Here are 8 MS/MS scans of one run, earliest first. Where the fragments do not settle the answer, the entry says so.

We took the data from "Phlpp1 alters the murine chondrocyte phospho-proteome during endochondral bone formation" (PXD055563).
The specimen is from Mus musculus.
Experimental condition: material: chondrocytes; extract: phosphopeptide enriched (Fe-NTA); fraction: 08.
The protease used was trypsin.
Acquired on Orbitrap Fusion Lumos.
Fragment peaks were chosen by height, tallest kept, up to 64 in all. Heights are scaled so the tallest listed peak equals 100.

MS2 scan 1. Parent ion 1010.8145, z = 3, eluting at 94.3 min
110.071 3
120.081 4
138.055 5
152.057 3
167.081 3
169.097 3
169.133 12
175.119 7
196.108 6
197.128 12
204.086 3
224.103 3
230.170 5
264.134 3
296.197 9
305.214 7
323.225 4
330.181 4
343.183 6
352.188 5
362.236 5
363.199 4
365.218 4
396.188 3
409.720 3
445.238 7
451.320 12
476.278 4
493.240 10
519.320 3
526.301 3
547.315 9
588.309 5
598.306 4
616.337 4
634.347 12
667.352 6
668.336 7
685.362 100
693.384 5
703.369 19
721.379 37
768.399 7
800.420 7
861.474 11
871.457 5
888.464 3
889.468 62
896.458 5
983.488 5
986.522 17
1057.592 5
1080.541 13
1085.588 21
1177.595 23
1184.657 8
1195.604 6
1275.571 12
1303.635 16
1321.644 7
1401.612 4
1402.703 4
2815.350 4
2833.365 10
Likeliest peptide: [TMTpro]-GGGASSPAPVVFT[Phospho]VGSPPSGAT[Phospho]PPQSTR
Probability correct: 55%
Other candidates: [TMTpro]-GGGASSPAPVVFTVGS[Phospho]PPSGAT[Phospho]PPQSTR - 45%
The doubt is over which residue is modified.
Assignments (best match): 175.119 [y1+], 363.199 [y3+], 588.309 [y5+], 685.362 [y6+], 343.183 [y6++], 1275.571 [y12+], 362.236 [b1+], 476.278 [b3+], 547.315 [b4+], 634.347 [b5+], 721.379 [b6+], 889.468 [b8+], 986.522 [b9+], 1085.588 [b10+], 1184.657 [b11+], 667.352 [y6-H2O+], 668.336 [y6-NH3+], 768.399 [y7-H3PO4+], 896.458 [y9-H3PO4+], 983.488 [y10-H3PO4+], 1080.541 [y11-H3PO4+], 1177.595 [y12-H3PO4+], 1321.644 [y14-H3PO4+], 1401.612 [y14-H2O+], 616.337 [b5-H2O+], 703.369 [b6-H2O+], 800.420 [b7-H2O+], 871.457 [b8-H2O+], 519.320 [a4+], 693.384 [a6+], 861.474 [a8+], 1057.592 [a10+], 169.097 [internal-PA], 169.133 [internal-PV-CO], 197.128 [internal-PV], 296.197 [internal-PVV], 365.218 [internal-PAPV], 120.081 [immonium F], 305.214 [whole tag]

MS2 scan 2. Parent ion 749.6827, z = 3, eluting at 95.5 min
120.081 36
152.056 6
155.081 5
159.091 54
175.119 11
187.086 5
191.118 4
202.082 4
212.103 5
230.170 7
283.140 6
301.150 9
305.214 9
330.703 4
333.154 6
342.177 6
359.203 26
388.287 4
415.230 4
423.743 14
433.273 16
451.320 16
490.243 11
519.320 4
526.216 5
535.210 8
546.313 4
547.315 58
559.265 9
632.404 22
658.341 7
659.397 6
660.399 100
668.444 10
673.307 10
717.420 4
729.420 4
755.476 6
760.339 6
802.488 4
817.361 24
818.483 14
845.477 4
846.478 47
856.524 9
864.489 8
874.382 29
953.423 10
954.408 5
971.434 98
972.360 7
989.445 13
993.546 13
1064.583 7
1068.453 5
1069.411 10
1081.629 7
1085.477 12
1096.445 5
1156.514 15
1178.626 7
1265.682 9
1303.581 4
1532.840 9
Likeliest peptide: [TMTpro]-QNLWFANPGGSNS[Phospho]MPSR
Probability correct: 98%
Assignments: 175.119 [y1+], 359.203 [y3+], 490.243 [y4+], 972.360 [y9+], 1069.411 [y10+], 535.210 [y10++], 433.273 [b1+], 547.315 [b2+], 660.399 [b3+], 846.478 [b4+], 993.546 [b5+], 1064.583 [b6+], 1178.626 [b7+], 342.177 [y3-NH3+], 559.265 [y5-H3PO4+], 673.307 [y6-H3PO4+], 760.339 [y7-H3PO4+], 817.361 [y8-H3PO4+], 874.382 [y9-H3PO4+], 971.434 [y10-H3PO4+], 1085.477 [y11-H3PO4+], 1156.514 [y12-H3PO4+], 1303.581 [y13-H3PO4+], 519.320 [a2+], 632.404 [a3+], 818.483 [a4+], 155.081 [internal-PG], 202.082 [internal-SN], 212.103 [internal-NP], 283.140 [internal-ANP], 333.154 [internal-FAN], 120.081 [immonium F], 159.091 [immonium W], 305.214 [whole tag]

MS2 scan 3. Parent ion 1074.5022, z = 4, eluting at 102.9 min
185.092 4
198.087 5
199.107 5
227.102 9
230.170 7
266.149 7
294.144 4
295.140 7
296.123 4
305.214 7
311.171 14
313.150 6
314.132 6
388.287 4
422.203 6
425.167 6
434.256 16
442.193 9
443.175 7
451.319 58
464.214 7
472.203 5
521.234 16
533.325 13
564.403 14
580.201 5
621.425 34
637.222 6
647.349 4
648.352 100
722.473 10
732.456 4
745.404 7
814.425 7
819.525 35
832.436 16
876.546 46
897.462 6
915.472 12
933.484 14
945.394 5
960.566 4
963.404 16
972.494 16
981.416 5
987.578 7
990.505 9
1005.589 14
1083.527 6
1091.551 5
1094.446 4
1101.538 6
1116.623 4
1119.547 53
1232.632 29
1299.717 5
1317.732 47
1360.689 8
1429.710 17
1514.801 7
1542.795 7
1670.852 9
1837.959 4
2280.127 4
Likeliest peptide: [TMTpro]-EVDPSTGELQS[Phospho]LQMPES[Phospho]EGPSSLDPSQEGPTGLK[TMTpro]
Probability correct: 30%
Other candidates: [TMTpro]-EVDPSTGELQS[Phospho]LQMPESEGPS[Phospho]SLDPSQEGPTGLK[TMTpro] - 25%; [TMTpro]-EVDPSTGELQS[Phospho]LQMPESEGPSS[Phospho]LDPSQEGPTGLK[TMTpro] - 20%; [TMTpro]-EVDPSTGELQSLQMPESEGPS[Phospho]S[Phospho]LDPSQEGPTGLK[TMTpro] - 5%
The doubt is over which residue is modified.
Assignments (best match): 451.319 [y1+], 564.403 [y2+], 621.425 [y3+], 722.473 [y4+], 819.525 [y5+], 876.546 [y6+], 1005.589 [y7+], 1317.732 [y10+], 434.256 [b1+], 533.325 [b2+], 648.352 [b3+], 745.404 [b4+], 832.436 [b5+], 933.484 [b6+], 990.505 [b7+], 1119.547 [b8+], 1232.632 [b9+], 1360.689 [b10+], 987.578 [y7-H2O+], 1116.623 [y8-NH3+], 1299.717 [y10-H2O+], 814.425 [b5-H2O+], 915.472 [b6-H2O+], 972.494 [b7-H2O+], 1101.538 [b8-H2O+], 1429.710 [b11-H3PO4+], 1542.795 [b12-H3PO4+], 1670.852 [b13-H3PO4+], 1091.551 [a8+], 185.092 [internal-PS], 199.107 [internal-PT], 227.102 [internal-PE], 295.140 [internal-PSQ-H2O], 313.150 [internal-PSQ], 442.193 [internal-PSQE], 472.203 [internal-PSTGE], 305.214 [whole tag]

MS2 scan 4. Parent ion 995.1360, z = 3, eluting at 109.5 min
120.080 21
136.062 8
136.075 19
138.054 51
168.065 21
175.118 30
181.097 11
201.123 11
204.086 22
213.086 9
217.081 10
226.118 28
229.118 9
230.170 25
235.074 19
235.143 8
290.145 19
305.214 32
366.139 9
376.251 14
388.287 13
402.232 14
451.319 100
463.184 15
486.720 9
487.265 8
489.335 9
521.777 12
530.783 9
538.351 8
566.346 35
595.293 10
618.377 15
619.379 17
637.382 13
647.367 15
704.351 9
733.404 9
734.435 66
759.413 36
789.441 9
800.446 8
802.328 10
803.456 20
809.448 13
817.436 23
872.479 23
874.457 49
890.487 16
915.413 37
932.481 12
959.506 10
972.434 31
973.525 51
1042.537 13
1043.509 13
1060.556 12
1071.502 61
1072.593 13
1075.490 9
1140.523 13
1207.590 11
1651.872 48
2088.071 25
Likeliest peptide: [TMTpro]-SES[Phospho]GGLGVSM[Oxidation]VEYVLSSS[Phospho]PADK[TMTpro]
Probability correct: 50%
Other candidates: [TMTpro]-S[Phospho]ESGGLGVSM[Oxidation]VEYVLSSS[Phospho]PADK[TMTpro] - 50%
The doubt is over which residue is modified.
Assignments (best match): 451.319 [y1+], 566.346 [y2+], 637.382 [y3+], 734.435 [y4+], 1075.490 [y7+], 802.328 [b5+], 915.413 [b6+], 972.434 [b7+], 1071.502 [b8+], 803.456 [y5-H3PO4+], 402.232 [y5-H3PO4++], 890.487 [y6-H3PO4+], 1042.537 [y17-H3PO4++], 704.351 [b5-H3PO4+], 817.436 [b6-H3PO4+], 874.457 [b7-H3PO4+], 973.525 [b8-H3PO4+], 1060.556 [b9-H3PO4+], 1140.523 [b9-H2O+], 1207.590 [b10-H3PO4+], 1043.509 [a8+], 201.123 [internal-LS], 229.118 [internal-VE], 235.074 [internal-SM[Oxidation]], 463.184 [internal-SM[Oxidation]VE], 136.075 [immonium Y], 305.214 [whole tag]

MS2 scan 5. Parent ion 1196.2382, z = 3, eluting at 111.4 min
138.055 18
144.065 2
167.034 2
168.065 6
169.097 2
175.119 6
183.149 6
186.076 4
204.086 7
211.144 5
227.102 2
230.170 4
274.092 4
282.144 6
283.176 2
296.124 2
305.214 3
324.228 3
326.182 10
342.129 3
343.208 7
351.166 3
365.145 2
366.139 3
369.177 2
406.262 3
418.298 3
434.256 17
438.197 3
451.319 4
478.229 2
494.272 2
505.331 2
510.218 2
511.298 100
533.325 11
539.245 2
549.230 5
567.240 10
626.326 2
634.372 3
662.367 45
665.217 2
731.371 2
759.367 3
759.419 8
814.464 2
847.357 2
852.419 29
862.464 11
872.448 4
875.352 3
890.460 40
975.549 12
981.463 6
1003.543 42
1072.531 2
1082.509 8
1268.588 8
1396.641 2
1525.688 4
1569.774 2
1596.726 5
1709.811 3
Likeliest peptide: [TMTpro]-EVEPMLPPSSS[Phospho]EPILAEQWTEPEDPAPAR
Probability correct: 35%
Other candidates: [TMTpro]-EVEPMLPPS[Phospho]SSEPILAEQWTEPEDPAPAR - 30%; [TMTpro]-EVEPMLPPSS[Phospho]SEPILAEQWTEPEDPAPAR - 30%
The doubt is over which residue is modified.
Assignments (best match): 175.119 [y1+], 343.208 [y3+], 511.298 [y5+], 626.326 [y6+], 852.419 [y8+], 981.463 [y9+], 1082.509 [y10+], 1268.588 [y11+], 1396.641 [y12+], 1525.688 [y13+], 1596.726 [y14+], 1709.811 [y15+], 434.256 [b1+], 533.325 [b2+], 662.367 [b3+], 759.419 [b4+], 890.460 [b5+], 1003.543 [b6+], 326.182 [y3-NH3+], 494.272 [y5-NH3+], 872.448 [b5-H2O+], 1569.774 [b12-H3PO4+], 406.262 [a1+], 505.331 [a2+], 634.372 [a3+], 862.464 [a5+], 975.549 [a6+], 169.097 [internal-PA], 183.149 [internal-LP-CO], 211.144 [internal-LP], 227.102 [internal-EP], 282.144 [internal-PPS], 324.228 [internal-PIL], 342.129 [internal-PED], 369.177 [internal-PPSS], 510.218 [internal-PEDPA], 665.217 [internal-PPSSS[Phospho]E], 305.214 [whole tag]

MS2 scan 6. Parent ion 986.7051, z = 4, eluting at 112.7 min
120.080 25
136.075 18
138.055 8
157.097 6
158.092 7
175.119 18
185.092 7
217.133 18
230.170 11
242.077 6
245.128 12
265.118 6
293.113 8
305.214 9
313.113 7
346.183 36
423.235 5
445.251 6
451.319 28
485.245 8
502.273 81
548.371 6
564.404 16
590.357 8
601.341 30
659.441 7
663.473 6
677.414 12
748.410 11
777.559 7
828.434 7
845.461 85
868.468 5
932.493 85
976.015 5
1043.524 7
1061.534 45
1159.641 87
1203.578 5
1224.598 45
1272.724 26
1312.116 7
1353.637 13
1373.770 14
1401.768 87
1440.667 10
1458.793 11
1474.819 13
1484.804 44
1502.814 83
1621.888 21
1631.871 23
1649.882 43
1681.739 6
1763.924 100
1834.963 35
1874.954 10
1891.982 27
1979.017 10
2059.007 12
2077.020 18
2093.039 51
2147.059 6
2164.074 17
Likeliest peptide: [TMTpro]-ERPPFIDLETFNAGSDAGS[Phospho]DSEYESPFVGVGNR
Probability correct: 75%
Other candidates: [TMTpro]-ERPPFIDLETFNAGS[Phospho]DAGSDSEYESPFVGVGNR - 15%; [TMTpro]-ERPPFIDLETFNAGSDAGSDS[Phospho]EYESPFVGVGNR - 5%
The doubt is over which residue is modified.
Assignments (best match): 175.119 [y1+], 346.183 [y3+], 445.251 [y4+], 502.273 [y5+], 601.341 [y6+], 748.410 [y7+], 845.461 [y8+], 423.235 [y8++], 932.493 [y9+], 1061.534 [y10+], 1224.598 [y11+], 1353.637 [y12+], 1440.667 [y13+], 590.357 [b2+], 1159.641 [b7+], 1272.724 [b8+], 1401.768 [b9+], 1502.814 [b10+], 1649.882 [b11+], 1763.924 [b12+], 1834.963 [b13+], 1891.982 [b14+], 1979.017 [b15+], 158.092 [y1-NH3+], 485.245 [y5-NH3+], 828.434 [y8-NH3+], 1043.524 [y10-H2O+], 1681.739 [y16-H3PO4+], 1484.804 [b10-H2O+], 1631.871 [b11-H2O+], 1874.954 [b14-NH3+], 2077.020 [b16-NH3+], 2147.059 [b17-H2O+], 1203.578 [b20-H3PO4++], 1373.770 [a9+], 1474.819 [a10+], 1621.888 [a11+], 157.097 [internal-VG], 185.092 [internal-SP], 217.133 [internal-PF-CO], 245.128 [internal-PF], 265.118 [internal-EY-CO], 293.113 [internal-EY], 120.080 [immonium F], 136.075 [immonium Y], 305.214 [whole tag]

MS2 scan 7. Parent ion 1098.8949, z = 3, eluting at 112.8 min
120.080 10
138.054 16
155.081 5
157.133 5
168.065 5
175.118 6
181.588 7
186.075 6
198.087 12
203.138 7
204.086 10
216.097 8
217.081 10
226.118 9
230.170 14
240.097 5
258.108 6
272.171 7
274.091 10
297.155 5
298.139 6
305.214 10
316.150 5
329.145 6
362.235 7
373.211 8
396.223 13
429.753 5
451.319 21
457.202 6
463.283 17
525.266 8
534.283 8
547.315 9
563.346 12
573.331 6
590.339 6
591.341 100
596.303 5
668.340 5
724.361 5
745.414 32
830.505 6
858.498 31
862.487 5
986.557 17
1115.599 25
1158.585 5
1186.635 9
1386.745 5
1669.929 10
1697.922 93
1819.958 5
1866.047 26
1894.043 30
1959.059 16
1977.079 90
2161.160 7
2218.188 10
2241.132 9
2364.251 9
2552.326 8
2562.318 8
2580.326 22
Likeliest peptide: [TMTpro]-GTQPGLQEAQQVRPVTPSGFSEVVGS[Phospho]ALA
Probability correct: 55%
Other candidates: [TMTpro]-GTQPGLQEAQQVRPVT[Phospho]PSGFSEVVGSALA - 30%
The doubt is over which residue is modified.
Assignments (best match): 203.138 [y2+], 362.235 [b1+], 463.283 [b2+], 591.341 [b3+], 745.414 [b5+], 858.498 [b6+], 986.557 [b7+], 1115.599 [b8+], 1186.635 [b9+], 1697.922 [b13+], 1894.043 [b15+], 573.331 [b3-H2O+], 1977.079 [b16-H2O+], 2161.160 [b18-H2O+], 2218.188 [b19-H2O+], 563.346 [a3+], 830.505 [a6+], 1669.929 [a13+], 1866.047 [a15+], 155.081 [internal-PG], 217.081 [internal-SE], 226.118 [internal-QP], 240.097 [internal-QE-H2O], 258.108 [internal-QE], 298.139 [internal-SEV-H2O], 316.150 [internal-SEV], 329.145 [internal-QEA], 396.223 [internal-QPGL], 457.202 [internal-QEAQ], 525.266 [internal-PGLQE], 596.303 [internal-PGLQEA], 120.080 [immonium F], 305.214 [whole tag]

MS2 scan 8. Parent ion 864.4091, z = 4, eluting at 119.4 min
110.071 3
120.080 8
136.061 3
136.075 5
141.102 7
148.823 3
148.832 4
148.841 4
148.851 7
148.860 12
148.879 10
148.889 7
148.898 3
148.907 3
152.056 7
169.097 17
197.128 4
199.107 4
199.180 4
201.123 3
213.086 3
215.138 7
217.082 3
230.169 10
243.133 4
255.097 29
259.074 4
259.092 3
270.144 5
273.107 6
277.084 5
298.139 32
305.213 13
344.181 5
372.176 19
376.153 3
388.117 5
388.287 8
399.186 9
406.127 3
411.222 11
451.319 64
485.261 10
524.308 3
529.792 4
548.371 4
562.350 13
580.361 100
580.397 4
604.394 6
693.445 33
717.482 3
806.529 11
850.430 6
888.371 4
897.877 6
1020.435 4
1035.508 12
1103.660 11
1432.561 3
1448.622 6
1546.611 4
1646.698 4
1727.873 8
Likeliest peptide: [Acetyl]-TEVLDLHGQDS[Phospho]DGGSEEM[Oxidation]VLTPAELIEK[TMTpro]
Probability correct: 80%
Other candidates: [Acetyl]-TEVLDLHGQDSDGGSEEM[Oxidation]VLT[Phospho]PAELIEK[TMTpro] - 5%
The doubt is over which residue is modified.
Assignments (best match): 451.319 [y1+], 580.361 [y2+], 693.445 [y3+], 806.529 [y4+], 1103.660 [y7+], 273.107 [b2+], 372.176 [b3+], 485.261 [b4+], 850.430 [b7+], 1035.508 [b9+], 1432.561 [b12+], 1546.611 [b14+], 562.350 [y2-H2O+], 255.097 [b2-H2O+], 1448.622 [b14-H3PO4+], 1020.435 [b19-H3PO4++], 344.181 [a3+], 141.102 [internal-PA-CO], 169.097 [internal-PA], 197.128 [internal-LT-H2O], 199.107 [internal-TP], 215.138 [internal-LT], 217.082 [internal-SE], 243.133 [internal-EL], 259.074 [internal-EM[Oxidation]-H2O], 259.092 [internal-EE], 270.144 [internal-TPA], 277.084 [internal-EM[Oxidation]], 298.139 [internal-PAE], 376.153 [internal-EM[Oxidation]V], 388.117 [internal-EEM[Oxidation]-H2O], 399.186 [internal-TPAE], 406.127 [internal-EEM[Oxidation]], 411.222 [internal-PAEL], 524.308 [internal-PAELI], 110.071 [immonium H], 305.213 [whole tag]